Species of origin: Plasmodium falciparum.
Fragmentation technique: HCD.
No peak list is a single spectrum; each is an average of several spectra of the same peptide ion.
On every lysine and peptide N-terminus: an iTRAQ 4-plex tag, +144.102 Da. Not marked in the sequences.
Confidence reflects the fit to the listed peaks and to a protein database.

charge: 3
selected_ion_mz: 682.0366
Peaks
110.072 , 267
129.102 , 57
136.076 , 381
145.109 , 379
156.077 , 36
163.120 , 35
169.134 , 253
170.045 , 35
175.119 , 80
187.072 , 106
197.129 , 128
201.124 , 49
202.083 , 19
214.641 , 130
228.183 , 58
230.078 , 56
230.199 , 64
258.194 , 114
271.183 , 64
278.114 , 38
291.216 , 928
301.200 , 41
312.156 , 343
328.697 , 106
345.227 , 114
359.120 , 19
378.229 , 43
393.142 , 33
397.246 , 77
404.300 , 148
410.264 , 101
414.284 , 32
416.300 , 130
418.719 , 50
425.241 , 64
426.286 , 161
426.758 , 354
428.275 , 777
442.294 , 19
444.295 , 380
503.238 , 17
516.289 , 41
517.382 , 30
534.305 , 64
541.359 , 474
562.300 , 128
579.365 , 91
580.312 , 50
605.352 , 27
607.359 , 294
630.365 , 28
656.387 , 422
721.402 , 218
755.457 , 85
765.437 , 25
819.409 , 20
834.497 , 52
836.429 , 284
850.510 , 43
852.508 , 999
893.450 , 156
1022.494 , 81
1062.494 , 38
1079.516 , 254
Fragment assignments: 291.216 (y1 +K), 428.275 (y2 +H), 214.641 (y2²⁺), 541.359 (y3 +I), 271.183 (y3²⁺), 656.387 (y4 +D), 328.697 (y4²⁺), 755.457 (y5 +V), 378.229 (y5²⁺), 852.508 (y6 +P), 426.758 (y6²⁺), 258.194 (b1 +I), 345.227 (b2 +S), 444.295 (b3 +V), 607.359 (b4 +Y), 721.402 (b5 +N), 836.429 (b6 +D), 893.450 (b7 +G), 1022.494 (b8 +E), 1079.516 (b9 +G), 410.264 (y2-H2O), 834.497 (y6-H2O), 426.286 (b3-H2O), 819.409 (b6-NH3), 1062.494 (b9-NH3), 230.199 (a1), 416.300 (a3), 579.365 (a4), 169.134 (int PV-CO), 187.072 (int GE), 197.129 (int PV), 202.083 (int ND-CO), 230.078 (int ND), 278.114 (int YN), 312.156 (int PVD), 359.120 (int DGEG), 393.142 (int YND), 425.241 (int IPVD), 562.300 (int PVDIH), 110.072 (Imm-H), 136.076 (Imm-Y), 145.109 (intact tag)
Suggested sequence: ISVYNDGEGIPVDIHK
Confidence: high, 99%
Chemical formula: C86[13C]6H146N22[15N]2O28; Bonds covered: 15 of 15; Order not fixed by the main ion series: none